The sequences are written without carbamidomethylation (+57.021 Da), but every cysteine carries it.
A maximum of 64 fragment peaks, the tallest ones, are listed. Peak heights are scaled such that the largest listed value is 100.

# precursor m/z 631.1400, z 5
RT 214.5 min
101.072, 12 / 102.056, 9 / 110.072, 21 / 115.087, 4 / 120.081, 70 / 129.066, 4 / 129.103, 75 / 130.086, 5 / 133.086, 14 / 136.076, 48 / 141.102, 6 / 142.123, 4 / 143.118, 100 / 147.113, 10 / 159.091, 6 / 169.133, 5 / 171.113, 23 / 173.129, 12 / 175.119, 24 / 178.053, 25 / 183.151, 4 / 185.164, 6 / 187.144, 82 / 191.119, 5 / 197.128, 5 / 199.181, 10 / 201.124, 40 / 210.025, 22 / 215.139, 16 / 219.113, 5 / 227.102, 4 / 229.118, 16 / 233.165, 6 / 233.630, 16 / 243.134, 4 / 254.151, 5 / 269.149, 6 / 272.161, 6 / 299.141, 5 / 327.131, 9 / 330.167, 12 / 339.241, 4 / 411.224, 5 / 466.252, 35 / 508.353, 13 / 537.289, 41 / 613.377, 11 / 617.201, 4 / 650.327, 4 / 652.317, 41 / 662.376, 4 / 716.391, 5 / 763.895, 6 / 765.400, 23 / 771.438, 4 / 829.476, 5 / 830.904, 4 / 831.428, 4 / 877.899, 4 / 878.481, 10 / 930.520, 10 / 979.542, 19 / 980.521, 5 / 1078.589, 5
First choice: GITIDISLWKFETTKYYITIIDAPGHR (probable)
Modified residues: none
Share of listed intensity explained: 65%
Bonds covered: 8 of 26
Protein match: Elongation factor 1-alpha 2 (EEF1A2, Q05639)
Residues: 70-96
Protein's organism: Homo sapiens
Ions assigned:
102.056,E immonium
110.072,H immonium
120.081,F immonium
136.076,Y immonium
143.118,a(2)
159.091,W immonium
171.113,b(2)
173.129,internal-IS-CO
175.119,y(1)
187.144,internal-IT-CO
197.128,internal-IT-H2O
201.124,internal-IS
215.139,internal-IT
229.118,internal-ID
233.630,y(4)²⁺
254.151,b(3)-H2O
269.149,y(5)²⁺
272.161,b(3)
330.167,internal-TID
466.252,y(4)
537.289,y(5)
652.317,y(6)
765.400,y(7)
878.481,y(8)

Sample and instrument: Species: Homo sapiens. Conditions of this sample: material: peripheral blood mononuclear cells; treatment: inflammatory stimulation; extract: cytoplasmic protein fraction; method: Q Exactive, shotgun LC-MS/MS. Digestion protease: trypsin. Note that fragmentation was by HCD.